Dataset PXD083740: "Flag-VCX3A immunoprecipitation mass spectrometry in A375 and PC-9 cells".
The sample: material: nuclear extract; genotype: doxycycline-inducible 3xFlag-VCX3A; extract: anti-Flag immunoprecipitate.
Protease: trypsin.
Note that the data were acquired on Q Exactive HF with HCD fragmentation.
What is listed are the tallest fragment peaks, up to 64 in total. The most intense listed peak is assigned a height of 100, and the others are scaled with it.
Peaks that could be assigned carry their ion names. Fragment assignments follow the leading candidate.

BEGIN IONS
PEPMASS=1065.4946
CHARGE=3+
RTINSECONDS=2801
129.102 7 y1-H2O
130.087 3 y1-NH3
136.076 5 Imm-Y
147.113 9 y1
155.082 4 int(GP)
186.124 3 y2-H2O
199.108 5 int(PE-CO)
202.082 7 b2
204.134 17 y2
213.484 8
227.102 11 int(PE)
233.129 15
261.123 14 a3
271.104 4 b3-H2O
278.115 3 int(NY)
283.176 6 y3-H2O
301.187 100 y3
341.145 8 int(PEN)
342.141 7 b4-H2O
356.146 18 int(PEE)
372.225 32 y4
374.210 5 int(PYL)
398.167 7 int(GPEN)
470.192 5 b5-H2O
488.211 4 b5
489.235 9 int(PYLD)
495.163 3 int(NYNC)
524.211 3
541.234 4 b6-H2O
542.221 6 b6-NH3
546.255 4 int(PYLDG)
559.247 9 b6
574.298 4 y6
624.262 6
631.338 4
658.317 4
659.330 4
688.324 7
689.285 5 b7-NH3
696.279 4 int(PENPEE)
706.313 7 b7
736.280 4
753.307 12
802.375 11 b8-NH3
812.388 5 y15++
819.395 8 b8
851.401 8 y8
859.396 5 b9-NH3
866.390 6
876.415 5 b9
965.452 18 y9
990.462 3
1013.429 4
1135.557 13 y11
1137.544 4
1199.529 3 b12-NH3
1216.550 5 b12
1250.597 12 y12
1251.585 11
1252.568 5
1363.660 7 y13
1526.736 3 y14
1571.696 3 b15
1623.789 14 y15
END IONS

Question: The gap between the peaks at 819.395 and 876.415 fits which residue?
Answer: Difference 57.020, in line with glycine (G) (residue mass 57.021).

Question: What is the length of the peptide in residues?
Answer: Peptide length = 30 residues.

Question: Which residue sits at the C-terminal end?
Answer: Lysine, symbol K.

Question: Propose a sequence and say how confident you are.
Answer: NSSAQAFLGPENPEEPYLDGINYNCVAPGK - almost certain

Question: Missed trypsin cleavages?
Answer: Count: 0.

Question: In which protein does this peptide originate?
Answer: Structural maintenance of chromosomes protein 1A (SMC1A, Q14683), residues 1091 to 1120.

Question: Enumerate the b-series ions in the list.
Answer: b2, b5, b6, b7, b8, b9, b12 and b15.